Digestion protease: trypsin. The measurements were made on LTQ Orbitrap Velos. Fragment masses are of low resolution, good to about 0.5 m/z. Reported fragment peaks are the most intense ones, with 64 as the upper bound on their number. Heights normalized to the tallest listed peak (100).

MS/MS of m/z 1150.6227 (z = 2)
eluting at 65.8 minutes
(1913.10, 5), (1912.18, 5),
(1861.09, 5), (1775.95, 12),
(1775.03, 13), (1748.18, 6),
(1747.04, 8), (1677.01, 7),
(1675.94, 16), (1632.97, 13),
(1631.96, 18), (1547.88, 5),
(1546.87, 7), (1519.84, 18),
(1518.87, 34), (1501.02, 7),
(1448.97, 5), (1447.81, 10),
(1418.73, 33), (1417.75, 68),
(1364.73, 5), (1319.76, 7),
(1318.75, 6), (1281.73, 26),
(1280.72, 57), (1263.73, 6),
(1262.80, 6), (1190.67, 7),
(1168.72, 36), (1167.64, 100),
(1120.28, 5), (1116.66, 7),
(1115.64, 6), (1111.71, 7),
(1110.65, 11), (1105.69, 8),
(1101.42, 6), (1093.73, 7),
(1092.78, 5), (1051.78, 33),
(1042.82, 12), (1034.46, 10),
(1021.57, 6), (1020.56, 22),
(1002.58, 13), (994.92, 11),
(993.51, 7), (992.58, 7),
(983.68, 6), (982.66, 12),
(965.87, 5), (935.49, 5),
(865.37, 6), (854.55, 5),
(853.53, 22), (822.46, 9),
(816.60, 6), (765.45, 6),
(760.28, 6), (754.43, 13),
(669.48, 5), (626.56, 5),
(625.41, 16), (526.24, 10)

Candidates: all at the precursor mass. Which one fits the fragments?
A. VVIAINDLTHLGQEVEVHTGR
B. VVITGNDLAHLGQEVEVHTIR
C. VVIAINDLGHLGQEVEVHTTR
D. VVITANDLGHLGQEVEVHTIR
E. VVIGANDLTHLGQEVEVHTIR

E, sequence VVIGANDLTHLGQEVEVHTIR.

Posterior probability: 99%
Identified fragments: y4+ 526.24, y5+ 625.41, y5+ iso1 626.56, b7+ 669.48, y6+ 754.43, b8-NH3+ 765.45, y14++ 816.60, y7+ 853.53, y7+ iso1 854.55, y8+ 982.66, y8+ iso1 983.68, a10+ 992.58, y18++ 994.92, b10-H2O+ 1002.58, b10+ 1020.56, b10+ iso1 1021.57, y19-H2O++ 1042.82, y19++ 1051.78, y9-NH3+ 1093.73, a11+ 1105.69, y9+ 1110.65, y9+ iso1 1111.71, b11-H2O+ 1115.64, b11-NH3+ 1116.66, y10+ 1167.64, y10+ iso1 1168.72, b12+ 1190.67, y11-H2O+ 1262.80, y11+ 1280.72, y11+ iso1 1281.73, b13+ 1318.75, y12+ 1417.75, y12+ iso1 1418.73, b14+ 1447.81, b14+ iso1 1448.97, y13+ 1518.87, y13+ iso1 1519.84, b15+ 1546.87, b15+ iso1 1547.88, y14+ 1631.96, y14+ iso1 1632.97, b16+ 1675.94, b16+ iso1 1677.01, y15+ 1747.04, y15+ iso1 1748.18, b17+ 1775.03, b17+ iso1 1775.95, y16+ 1861.09, b18+ 1912.18, b18+ iso1 1913.10